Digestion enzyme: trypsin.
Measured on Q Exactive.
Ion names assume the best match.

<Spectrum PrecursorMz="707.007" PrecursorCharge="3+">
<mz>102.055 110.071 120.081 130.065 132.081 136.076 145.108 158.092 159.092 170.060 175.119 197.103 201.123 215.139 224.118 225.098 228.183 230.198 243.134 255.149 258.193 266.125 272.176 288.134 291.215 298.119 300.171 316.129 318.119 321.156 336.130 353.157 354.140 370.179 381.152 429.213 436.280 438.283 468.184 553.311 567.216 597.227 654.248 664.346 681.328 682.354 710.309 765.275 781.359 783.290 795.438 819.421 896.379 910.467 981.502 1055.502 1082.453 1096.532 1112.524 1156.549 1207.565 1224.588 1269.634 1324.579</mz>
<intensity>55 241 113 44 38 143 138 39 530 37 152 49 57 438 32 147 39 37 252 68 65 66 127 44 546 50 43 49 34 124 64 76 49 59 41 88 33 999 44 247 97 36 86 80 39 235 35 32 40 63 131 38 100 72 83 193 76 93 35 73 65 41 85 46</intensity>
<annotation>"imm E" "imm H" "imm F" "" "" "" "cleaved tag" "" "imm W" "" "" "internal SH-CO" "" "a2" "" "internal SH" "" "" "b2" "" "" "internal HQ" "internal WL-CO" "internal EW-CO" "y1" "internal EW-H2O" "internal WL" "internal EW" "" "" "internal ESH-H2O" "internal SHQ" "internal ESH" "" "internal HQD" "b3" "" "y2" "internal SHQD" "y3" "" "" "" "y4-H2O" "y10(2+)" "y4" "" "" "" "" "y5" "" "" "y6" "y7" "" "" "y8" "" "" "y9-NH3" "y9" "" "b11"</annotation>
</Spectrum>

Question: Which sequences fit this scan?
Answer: IEWLESHQDADIEDFK[iTRAQ4plex], almost certain

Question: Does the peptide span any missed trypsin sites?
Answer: None were missed.